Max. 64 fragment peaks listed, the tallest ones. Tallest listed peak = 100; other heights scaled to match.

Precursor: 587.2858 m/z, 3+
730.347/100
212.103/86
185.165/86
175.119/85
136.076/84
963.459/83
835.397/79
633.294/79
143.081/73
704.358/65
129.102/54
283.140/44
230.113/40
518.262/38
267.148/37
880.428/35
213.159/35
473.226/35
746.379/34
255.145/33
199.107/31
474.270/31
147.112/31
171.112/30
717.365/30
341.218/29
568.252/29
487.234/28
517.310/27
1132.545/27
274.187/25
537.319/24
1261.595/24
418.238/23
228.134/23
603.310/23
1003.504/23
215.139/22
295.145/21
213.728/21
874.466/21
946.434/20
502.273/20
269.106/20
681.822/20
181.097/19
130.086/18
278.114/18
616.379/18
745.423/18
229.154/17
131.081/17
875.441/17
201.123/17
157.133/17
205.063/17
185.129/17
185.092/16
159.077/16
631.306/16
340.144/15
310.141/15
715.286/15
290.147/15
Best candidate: AASAPTEEEEEVVKDR
Conf.: confident, 99%
Elemental formula: C72H118N20O31; Monoisotopic mass: 1758.8272 Da; Precursor mass error: +4.8 ppm; Intensity explained: 31%; Cleavages seen: 14 of 15; Source protein: FERM, ARHGEF and pleckstrin domain-containing protein 1 (FARP1, A0A5F4WFA7); Location: 445-460; Taxon: Callithrix jacchus; Measured neutral mass: 1758.836 Da
Peak identities: 143.081 (b2) | 175.119 (y1) | 212.103 (b3-H2O) | 230.113 (b3) | 283.140 (b4-H2O) | 290.147 (y2) | 418.238 (y3) | 517.310 (y4) | 616.379 (y5) | 631.306 (y10^2) | 681.822 (y11^2) | 730.347 (y12^2) | 745.423 (y6) | 874.466 (y7) | 1003.504 (y8) | 1132.545 (y9) | 1261.595 (y10)
Probably mixed in: HMALDM[Oxidation]GNEIDTQNR [z=3] - 269.106 (b2) | 340.144 (b3) | 568.252 (b5) | 633.294 (y5) | 715.286 (b6) | 746.379 (y6)

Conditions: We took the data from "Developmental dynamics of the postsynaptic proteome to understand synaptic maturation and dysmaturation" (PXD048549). Species in the dataset: Callithrix jacchus and Mus musculus. The sample: health: normal; time: adult; extract: postsynaptic density fraction. Peptides were generated by digestion with trypsin. Peptides were fragmented with HCD and the spectra were recorded on Q Exactive HF-X.